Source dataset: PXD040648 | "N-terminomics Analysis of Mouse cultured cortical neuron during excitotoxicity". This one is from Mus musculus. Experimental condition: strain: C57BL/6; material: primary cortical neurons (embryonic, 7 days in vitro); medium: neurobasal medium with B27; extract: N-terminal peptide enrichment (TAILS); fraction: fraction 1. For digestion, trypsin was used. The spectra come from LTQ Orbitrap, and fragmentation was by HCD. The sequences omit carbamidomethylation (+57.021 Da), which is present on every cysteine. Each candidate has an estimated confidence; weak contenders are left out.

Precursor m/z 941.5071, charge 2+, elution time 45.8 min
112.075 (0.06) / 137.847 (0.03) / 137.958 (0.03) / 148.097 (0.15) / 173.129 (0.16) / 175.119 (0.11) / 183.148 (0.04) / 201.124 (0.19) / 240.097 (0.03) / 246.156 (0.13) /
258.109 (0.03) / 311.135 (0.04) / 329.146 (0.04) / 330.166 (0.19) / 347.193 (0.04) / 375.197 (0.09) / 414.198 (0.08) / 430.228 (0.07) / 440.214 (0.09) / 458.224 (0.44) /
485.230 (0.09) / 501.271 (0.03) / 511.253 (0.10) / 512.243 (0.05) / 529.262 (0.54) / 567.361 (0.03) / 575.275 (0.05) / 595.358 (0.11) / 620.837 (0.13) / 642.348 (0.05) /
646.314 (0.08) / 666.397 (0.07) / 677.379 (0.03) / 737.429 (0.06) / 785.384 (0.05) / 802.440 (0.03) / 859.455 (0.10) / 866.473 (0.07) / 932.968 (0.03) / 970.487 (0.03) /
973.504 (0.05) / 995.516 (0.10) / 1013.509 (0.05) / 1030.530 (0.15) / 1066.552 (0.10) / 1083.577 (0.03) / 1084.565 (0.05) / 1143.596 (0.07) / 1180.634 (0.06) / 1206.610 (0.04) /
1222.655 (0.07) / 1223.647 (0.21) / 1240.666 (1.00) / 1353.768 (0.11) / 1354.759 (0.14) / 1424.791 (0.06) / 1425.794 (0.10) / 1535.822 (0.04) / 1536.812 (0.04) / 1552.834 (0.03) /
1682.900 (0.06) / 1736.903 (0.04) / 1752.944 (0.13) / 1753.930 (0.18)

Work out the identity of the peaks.
y1 +R: 175.119
y2 +A: 246.156
y3 +E: 375.197
y5 +AE: 575.275
y6 +A: 646.314
y7 +K(me2): 802.440
y8 +G: 859.455
y9 +N: 973.504
y10 +G: 1030.530
y11 +L: 1143.596
y12 +P: 1240.666
y12++: 620.837
y13 +L: 1353.768
y13++: 677.379
y14 +A: 1424.791
y15 +Q: 1552.834
y17 +AE: 1752.944
b2 +(me2)-TA: 201.124
b3 +E: 330.166
b4 +Q: 458.224
b5 +A: 529.262
b6 +L: 642.348
y10-NH3: 1013.509
y12-H2O: 1222.655
y12-NH3: 1223.647
y15-NH3: 1535.822
b4-H2O: 440.214
b5-H2O: 511.253
b5-NH3: 512.243
a2: 173.129
a4: 430.228
int EQ-H2O: 240.097
int EQ: 258.109
int AEQ-H2O: 311.135
int AEQ: 329.146
int PLGNGK(me2): 595.358

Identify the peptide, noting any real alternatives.
1. (me2)-TAEQALPLGNGK(me2)AAEEAR [0.90]

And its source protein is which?
Sodium- and chloride-dependent GABA transporter 3 (Slc6a11, P31650), residues 2 to 19.

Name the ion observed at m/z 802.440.
The ion y7 gives the peak at m/z 802.440; it corresponds to the last 7 residues (KAAEEAR), charge 1+.